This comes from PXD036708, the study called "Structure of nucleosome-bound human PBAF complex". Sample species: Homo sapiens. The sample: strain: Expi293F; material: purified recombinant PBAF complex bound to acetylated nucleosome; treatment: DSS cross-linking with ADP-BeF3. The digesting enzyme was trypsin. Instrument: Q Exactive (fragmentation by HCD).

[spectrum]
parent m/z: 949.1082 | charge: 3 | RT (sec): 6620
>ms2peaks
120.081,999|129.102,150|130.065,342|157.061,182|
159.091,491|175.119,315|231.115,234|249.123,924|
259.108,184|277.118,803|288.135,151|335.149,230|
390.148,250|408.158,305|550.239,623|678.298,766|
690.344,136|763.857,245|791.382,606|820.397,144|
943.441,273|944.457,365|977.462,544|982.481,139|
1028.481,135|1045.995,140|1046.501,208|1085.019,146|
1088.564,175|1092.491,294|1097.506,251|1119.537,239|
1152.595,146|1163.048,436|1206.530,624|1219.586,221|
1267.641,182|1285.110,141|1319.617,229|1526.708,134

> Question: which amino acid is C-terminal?
R (arginine).

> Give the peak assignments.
[(175.119, "y1 +R"), (335.149, "y2 +C[Carbamidomethyl]"), (550.239, "y4 +SQ"), (678.298, "y5 +Q"), (791.382, "y6 +L"), (977.462, "y7 +W"), (1092.491, "y8 +D"), (1206.530, "y9 +N"), (1319.617, "y10 +I"), (1045.995, "y17^2"), (1119.537, "y18^2 +F"), (1163.048, "y19^2 +S"), (1219.586, "y20^2 +L"), (1285.110, "y21^2 +M"), (277.118, "b2 +EF"), (408.158, "b3 +M"), (982.481, "b8"), (1097.506, "b9 +D"), (1526.708, "b13"), (763.857, "b13^2"), (820.397, "b14^2 +I"), (259.108, "b2-H2O"), (390.148, "b3-H2O"), (249.123, "a2"), (943.441, "precursor-NH3^3"), (120.081, "F immonium"), (159.091, "W immonium"), (1046.501, "y17^2+i")]

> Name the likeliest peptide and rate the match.
1. EFMLSFARDPQGFINDWLQSQC[Carbamidomethyl]R - 0.99